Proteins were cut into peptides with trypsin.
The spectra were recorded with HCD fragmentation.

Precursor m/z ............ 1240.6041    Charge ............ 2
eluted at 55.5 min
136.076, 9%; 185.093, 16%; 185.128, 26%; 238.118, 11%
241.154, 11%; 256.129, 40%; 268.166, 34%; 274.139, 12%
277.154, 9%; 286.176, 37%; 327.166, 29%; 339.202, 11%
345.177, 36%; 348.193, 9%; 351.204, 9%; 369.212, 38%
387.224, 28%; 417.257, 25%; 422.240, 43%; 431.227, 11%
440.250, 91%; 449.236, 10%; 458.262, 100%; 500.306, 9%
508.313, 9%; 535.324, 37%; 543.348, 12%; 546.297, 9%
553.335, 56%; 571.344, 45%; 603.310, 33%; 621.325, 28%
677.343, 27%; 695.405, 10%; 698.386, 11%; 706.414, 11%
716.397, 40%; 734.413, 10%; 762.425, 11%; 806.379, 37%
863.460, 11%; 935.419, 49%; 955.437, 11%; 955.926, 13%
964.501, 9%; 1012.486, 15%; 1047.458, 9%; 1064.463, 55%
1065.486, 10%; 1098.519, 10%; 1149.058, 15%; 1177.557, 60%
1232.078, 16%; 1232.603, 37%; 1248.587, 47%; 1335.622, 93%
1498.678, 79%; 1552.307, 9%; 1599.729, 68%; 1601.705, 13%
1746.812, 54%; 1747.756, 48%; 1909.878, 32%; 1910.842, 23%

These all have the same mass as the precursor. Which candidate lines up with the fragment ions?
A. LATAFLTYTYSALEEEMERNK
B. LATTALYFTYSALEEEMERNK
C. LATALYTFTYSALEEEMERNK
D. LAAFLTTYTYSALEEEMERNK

Option: B; peptide: LATTALYFTYSALEEEMERNK.

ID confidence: confident
Fragment assignments: immonium Y at 136.08; b2 at 185.13; internal-ATT-H2O at 256.13; b3-H2O at 268.17; internal-ATT at 274.14; internal-LY at 277.15; b3 at 286.18; internal-ATTA at 345.18; internal-ALY at 348.19; b4-H2O at 369.21; b4 at 387.22; y3 at 417.26; b5-H2O at 440.25; internal-TALY at 449.24; b5 at 458.26; a6 at 543.35; y4 at 546.30; b6-H2O at 553.34; b6 at 571.34; y5 at 677.34; a7 at 706.41; b7-H2O at 716.40; b7 at 734.41; y6 at 806.38; b8-H2O at 863.46; y7 at 935.42; y15++ at 955.44; b9-H2O at 964.50; y8-NH3 at 1047.46; y8 at 1064.46; y9 at 1177.56; p-NH3++ at 1232.08; b11 at 1232.60; y10 at 1248.59; y11 at 1335.62; y12 at 1498.68; y13 at 1599.73; y14 at 1746.81; y15 at 1909.88